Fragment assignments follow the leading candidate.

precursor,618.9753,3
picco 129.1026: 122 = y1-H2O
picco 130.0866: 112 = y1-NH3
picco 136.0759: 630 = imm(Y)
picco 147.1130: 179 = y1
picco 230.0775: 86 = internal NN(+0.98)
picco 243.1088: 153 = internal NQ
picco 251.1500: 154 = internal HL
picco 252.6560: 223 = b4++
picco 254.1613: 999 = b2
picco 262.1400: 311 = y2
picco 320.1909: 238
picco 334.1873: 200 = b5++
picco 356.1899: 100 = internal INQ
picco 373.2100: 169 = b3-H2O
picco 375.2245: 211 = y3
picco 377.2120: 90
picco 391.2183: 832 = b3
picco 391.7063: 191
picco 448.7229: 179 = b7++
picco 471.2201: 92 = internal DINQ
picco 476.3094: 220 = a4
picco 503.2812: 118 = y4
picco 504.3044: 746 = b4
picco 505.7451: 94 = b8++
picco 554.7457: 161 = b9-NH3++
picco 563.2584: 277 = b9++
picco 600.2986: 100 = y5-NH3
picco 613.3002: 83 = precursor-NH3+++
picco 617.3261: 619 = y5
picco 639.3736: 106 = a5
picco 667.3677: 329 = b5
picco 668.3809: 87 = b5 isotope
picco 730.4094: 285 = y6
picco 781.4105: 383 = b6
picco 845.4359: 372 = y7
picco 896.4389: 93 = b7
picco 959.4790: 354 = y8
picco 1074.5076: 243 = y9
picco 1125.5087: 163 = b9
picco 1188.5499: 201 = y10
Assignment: RPHLYNN(+0.98)NDINQLDK
Estimated confidence: strong, 85%
Lower-ranked matches: RPHLYN(+0.98)NNDINQLDK [very weak, 10%]
Positional isomers that this scan does not fully resolve.
PTMs: deamidation on N7
Theoretical neutral mass: 1853.9020 Da
Precursor error: +1.1 ppm
Matched intensity: 95%
Bond coverage: 13 of 14
Protein match: 4-hydroxyphenylacetate 3-monooxygenase, oxygenase component (hpaB, A0A6L9JNE8)
Position in protein: 503-517
Protein's organism: Photorhabdus laumondii
Neutral mass: 1853.904 Da

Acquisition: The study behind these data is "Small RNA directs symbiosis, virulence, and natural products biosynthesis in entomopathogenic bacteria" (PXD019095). Species sampled: Photorhabdus laumondii. Protease for the digest: trypsin. These spectra were measured on Q Exactive.